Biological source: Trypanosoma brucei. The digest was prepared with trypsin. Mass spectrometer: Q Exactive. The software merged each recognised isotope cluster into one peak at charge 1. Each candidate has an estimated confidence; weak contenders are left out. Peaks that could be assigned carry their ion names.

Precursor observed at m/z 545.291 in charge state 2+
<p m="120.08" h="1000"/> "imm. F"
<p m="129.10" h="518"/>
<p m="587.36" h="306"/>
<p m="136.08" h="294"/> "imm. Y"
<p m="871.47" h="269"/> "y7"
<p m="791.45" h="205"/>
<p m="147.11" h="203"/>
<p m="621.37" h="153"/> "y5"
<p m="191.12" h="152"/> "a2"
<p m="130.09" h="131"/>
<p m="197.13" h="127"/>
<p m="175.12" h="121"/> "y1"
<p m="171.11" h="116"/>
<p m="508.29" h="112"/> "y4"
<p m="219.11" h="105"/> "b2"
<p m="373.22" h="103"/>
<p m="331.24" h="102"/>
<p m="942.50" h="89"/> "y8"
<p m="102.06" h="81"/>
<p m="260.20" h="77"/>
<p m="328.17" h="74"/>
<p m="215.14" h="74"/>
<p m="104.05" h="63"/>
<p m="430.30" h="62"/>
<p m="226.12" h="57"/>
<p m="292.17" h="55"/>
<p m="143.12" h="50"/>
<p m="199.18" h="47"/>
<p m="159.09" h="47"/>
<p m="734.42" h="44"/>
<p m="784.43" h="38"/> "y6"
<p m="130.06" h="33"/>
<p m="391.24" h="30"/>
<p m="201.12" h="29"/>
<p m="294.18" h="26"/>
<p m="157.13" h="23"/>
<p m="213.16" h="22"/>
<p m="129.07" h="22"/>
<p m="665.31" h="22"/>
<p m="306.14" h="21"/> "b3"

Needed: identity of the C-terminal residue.
It is arginine (R).

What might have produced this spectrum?
  FASYLFSVR (99%)

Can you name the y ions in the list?
y1, y4, y5, y6, y7 and y8.

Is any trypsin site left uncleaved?
Missed cleavages: none.

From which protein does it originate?
26S proteasome regulatory non-ATPase subunit (Tb03.5L5.730, Q580S3), residues 757 to 765.

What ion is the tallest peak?
It is imm. F at m/z 120.08: the immonium ion of phenylalanine.